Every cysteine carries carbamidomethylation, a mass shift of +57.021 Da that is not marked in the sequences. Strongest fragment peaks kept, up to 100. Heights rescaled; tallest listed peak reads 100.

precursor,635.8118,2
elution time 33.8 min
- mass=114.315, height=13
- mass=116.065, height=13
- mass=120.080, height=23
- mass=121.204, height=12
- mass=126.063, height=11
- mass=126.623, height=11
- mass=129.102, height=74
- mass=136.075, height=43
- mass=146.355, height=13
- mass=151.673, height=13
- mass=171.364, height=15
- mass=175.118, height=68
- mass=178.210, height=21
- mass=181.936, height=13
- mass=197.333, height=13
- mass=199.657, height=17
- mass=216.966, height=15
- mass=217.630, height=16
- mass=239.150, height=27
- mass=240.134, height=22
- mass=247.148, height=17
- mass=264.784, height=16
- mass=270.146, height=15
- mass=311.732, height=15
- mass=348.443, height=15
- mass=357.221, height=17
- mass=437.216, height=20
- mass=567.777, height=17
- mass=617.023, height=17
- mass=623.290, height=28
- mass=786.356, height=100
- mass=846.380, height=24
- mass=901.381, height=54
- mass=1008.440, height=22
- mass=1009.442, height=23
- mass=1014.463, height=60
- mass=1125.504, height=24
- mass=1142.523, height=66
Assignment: KQLDYWFDR
Certainty: confident, 99%
PTMs: none | Formula: C60H83N15O16 | Mass error: -4.1 ppm | Explained intensity: 53% | Bond coverage: 7 of 8 | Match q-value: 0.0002 | Protein: ABC transporter related (Fjoh_5049, A5F9S2) | Protein positions: 111-119 | Taxon: Flavobacterium johnsoniae | Measured neutral mass: 1269.609 Da
Peak labels:
* 786.356 = y5
* 175.118 = y1
* 1142.523 = y8
* 1014.463 = y7
* 901.381 = y6
* 136.075 = immonium Y
* 623.290 = y4
* 239.150 = b2-H2O
* 1125.504 = y8-NH3
* 120.080 = immonium F
* 240.134 = b2-NH3
* 437.216 = y3

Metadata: The biological source of the sample is Flavobacterium johnsoniae UW101. The sample: strain: UW101; extract: SDS-PAGE gel bands, trypsin digest. Enzymatic digestion was performed using trypsin. For these measurements the instrument was Orbitrap Fusion Lumos.